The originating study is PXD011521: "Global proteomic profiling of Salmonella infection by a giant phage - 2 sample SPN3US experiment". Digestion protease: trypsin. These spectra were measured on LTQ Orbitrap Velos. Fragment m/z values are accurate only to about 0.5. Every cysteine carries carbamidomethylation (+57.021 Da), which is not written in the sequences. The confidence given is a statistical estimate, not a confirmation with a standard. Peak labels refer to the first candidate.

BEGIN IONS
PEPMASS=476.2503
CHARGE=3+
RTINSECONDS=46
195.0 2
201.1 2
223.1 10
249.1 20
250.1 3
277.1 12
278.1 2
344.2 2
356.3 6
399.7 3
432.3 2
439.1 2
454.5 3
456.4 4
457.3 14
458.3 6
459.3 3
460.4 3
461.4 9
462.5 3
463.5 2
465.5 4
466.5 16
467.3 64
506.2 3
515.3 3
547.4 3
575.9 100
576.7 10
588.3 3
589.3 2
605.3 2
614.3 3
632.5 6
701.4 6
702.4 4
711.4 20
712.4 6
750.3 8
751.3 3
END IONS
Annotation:
m/z 614.3: y6
m/z 461.4: y9^2 +VHA
m/z 547.4: y11^2 +GD
m/z 575.9: y12^2 +G
m/z 632.5: y13^2 +L
m/z 277.1: b2 +YL
m/z 506.2: b5 +GGD
m/z 605.3: b6 +V
m/z 249.1: a2
ID: YLGGDVHAPAGTLR, probability 0.99
Modified residues: none | Chemical formula: C63H99N19O19 | Calculated monoisotopic mass: 1425.7365 Da | Precursor error: -5.2 ppm | Intensity explained: 42% | Residues whose order the peaks leave open: G4-D5, H7-A8, P9-R14